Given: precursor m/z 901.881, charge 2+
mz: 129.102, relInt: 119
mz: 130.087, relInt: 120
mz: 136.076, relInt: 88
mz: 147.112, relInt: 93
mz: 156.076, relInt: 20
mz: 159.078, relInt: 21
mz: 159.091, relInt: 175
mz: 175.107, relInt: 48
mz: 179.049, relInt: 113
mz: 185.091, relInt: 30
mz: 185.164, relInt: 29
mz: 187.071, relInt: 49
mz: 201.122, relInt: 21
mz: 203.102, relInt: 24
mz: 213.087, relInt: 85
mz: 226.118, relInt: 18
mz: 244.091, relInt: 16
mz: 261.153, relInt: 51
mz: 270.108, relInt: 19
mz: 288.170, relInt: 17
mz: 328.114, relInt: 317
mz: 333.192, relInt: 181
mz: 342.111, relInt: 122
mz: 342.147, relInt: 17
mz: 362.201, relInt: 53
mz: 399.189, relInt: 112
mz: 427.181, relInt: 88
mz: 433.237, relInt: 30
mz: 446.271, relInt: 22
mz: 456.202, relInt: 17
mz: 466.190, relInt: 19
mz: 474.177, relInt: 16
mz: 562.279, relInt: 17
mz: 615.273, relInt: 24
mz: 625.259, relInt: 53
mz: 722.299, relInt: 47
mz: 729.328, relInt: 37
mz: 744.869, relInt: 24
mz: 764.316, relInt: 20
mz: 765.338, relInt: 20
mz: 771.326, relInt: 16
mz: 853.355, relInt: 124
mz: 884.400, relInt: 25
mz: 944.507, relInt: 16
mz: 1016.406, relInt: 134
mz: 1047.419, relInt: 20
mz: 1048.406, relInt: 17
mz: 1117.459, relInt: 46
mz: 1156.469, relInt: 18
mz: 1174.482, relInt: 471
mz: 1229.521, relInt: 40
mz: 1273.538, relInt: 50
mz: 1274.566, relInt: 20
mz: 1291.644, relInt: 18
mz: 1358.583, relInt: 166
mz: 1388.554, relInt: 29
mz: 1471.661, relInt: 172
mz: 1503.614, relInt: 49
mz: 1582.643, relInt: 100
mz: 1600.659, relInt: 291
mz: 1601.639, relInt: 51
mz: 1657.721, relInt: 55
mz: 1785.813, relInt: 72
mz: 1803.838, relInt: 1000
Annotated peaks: y1 +K (147.112); y2 +N (261.153); y3 +T (362.201); y4 +A (433.237); y5 +E (562.279); y6 +C[Carbamidomethyl] (722.299); y7 +M (853.355); y8 +Y (1016.406); y9 +T (1117.459); y10 +G (1174.482); y11 +V (1273.538); y12 +D (1388.554); y1-H2O (129.102); y1-NH3 (130.087); y10-H2O (1156.469); imm. Y (136.076)
Peptide: TAP[Oxidation]EDVGTYMC[Carbamidomethyl]EATNK
Probability: 0.99
Other candidates: n/a
Monoisotopic mass: 1801.7499 Da; Matched intensity: 28%; Backbone bonds with an ion: 12 of 15; Protein: Ig-like domain-containing protein (NEMVEDRAFT_v1g80686, A7RGL8)

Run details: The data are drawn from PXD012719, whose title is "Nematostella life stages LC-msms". Taxon: Nematostella vectensis. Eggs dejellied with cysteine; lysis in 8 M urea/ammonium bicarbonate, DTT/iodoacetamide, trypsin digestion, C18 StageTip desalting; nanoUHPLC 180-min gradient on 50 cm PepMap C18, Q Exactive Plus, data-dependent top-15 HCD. The digestion used trypsin. The peak lists were processed by MaxQuant, which moves fragments of known charge to their 1+ m/z.